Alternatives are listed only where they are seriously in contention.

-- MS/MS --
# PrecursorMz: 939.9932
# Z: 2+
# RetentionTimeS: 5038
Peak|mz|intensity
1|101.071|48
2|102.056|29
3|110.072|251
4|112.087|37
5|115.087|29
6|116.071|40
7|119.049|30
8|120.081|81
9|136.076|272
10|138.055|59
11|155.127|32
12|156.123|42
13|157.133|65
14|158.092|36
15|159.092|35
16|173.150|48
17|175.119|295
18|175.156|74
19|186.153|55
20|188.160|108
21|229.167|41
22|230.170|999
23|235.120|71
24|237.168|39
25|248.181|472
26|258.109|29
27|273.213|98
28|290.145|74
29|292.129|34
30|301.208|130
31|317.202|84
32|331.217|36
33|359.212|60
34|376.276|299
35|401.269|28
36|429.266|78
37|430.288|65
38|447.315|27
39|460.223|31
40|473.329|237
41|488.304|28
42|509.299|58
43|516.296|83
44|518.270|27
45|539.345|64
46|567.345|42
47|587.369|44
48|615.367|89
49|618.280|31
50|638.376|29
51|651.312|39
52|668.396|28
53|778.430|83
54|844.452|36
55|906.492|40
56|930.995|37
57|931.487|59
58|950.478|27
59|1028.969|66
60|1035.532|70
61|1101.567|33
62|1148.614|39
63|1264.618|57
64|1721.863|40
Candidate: [+229.1629]-AQSVYQELLAQEDR
Certainty: 0.99
Mass error: +1.7 ppm
Bonds covered: 11 of 13
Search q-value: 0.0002
Taxon: Bos taurus
Stretches of unproven order: A10-E12
Identified fragments:
m/z 101.071: imm Q
m/z 102.056: imm E
m/z 112.087: imm R-NH3
m/z 136.076: imm Y
m/z 158.092: y1-NH3
m/z 175.119: y1
m/z 230.170: cleaved tag
m/z 273.213: a1
m/z 290.145: y2
m/z 301.208: b1
m/z 401.269: a2
m/z 429.266: b2
m/z 488.304: a3
m/z 516.296: b3
m/z 587.369: a4
m/z 615.367: b4
m/z 618.280: y5
m/z 778.430: b5
m/z 844.452: y7
m/z 906.492: b6
m/z 930.995: p-H2O++
m/z 931.487: p-NH3++
m/z 1035.532: b7
m/z 1148.614: b8
m/z 1264.618: y10

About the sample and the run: The sample was taken from Bos taurus. The sample: material: serum. Proteins were subjected to digestion with trypsin. Acquisition instrument: Q Exactive.